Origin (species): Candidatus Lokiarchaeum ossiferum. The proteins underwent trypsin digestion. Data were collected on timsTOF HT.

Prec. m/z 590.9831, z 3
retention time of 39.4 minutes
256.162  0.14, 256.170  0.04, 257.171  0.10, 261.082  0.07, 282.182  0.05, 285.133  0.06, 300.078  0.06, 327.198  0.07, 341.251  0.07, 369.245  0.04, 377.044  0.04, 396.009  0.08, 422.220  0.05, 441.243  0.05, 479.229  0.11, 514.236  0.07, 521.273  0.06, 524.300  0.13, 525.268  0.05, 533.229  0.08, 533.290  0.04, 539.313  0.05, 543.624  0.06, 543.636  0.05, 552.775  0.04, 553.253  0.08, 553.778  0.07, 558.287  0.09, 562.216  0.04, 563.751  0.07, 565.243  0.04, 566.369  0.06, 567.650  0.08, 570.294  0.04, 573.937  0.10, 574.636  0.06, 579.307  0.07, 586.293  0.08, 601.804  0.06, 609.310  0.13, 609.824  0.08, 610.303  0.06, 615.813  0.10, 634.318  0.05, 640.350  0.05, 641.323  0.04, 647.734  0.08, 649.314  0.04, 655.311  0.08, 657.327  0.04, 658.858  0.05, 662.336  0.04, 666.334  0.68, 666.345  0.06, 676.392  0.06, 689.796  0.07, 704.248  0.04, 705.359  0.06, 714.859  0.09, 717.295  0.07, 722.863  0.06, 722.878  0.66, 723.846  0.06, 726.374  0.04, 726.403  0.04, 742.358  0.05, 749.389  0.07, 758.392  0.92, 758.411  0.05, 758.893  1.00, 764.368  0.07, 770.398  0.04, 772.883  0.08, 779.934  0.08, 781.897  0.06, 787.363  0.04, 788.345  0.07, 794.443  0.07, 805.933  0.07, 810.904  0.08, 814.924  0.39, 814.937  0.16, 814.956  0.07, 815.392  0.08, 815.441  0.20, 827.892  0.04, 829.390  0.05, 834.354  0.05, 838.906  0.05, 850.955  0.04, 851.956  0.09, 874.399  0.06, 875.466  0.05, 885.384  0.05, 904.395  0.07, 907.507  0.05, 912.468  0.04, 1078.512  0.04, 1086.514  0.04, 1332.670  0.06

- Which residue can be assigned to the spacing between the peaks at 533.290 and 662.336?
  Measured gap 129.046 versus residue mass 129.043: a match to glutamate (E).

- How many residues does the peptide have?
  17 residues.

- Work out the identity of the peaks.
  533.290 is y5; 662.336 is y6; 875.466 is y8; 552.775 is y10++; 609.310 is y11++; 666.334 is y12++; 722.878 is y13++; 758.392 is y14++; 814.937 is y15++; 543.624 is y15+++; 256.162 is b3; 327.198 is b4; 1086.514 is y10-H2O; 657.327 is y12-H2O++; 749.389 is y14-H2O++; 805.933 is y15-H2O++; 758.893 is y14++ isotope; 815.441 is y15++ isotope

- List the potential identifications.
  1. AALALNLNDRGELSEGK | firm